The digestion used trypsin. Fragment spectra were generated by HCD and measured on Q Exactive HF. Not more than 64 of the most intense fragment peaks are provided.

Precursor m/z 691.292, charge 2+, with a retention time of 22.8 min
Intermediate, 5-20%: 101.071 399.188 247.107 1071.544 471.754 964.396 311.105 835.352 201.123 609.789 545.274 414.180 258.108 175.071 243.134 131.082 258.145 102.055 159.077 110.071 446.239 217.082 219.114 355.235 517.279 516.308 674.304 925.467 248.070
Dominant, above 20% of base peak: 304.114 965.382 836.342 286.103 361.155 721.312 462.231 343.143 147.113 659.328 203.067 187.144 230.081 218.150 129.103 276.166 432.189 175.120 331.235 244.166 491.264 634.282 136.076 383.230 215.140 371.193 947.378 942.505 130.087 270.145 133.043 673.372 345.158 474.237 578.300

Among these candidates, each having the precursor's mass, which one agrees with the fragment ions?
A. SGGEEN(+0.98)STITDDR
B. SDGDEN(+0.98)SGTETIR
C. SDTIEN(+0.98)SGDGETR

Pick C, SDTIEN(+0.98)SGDGETR. Matching the b and y ions to the spectrum gives 1 for A, 2 for B and 10 for C.

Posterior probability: 99%
Ion assignments:
102.055  imm(E)
175.071  a2+
175.120  y1+
187.144  int(TI-CO)
203.067  b2+
215.140  int(TI)
217.082  int(DT)
243.134  int(IE)
276.166  y2+
286.103  b3-H2O+
304.114  b3+
361.155  y7++
399.188  b4-H2O+
462.231  y4+
634.282  y6+
721.312  y7+
836.342  y8+
947.378  y9-H2O+
965.382  y9+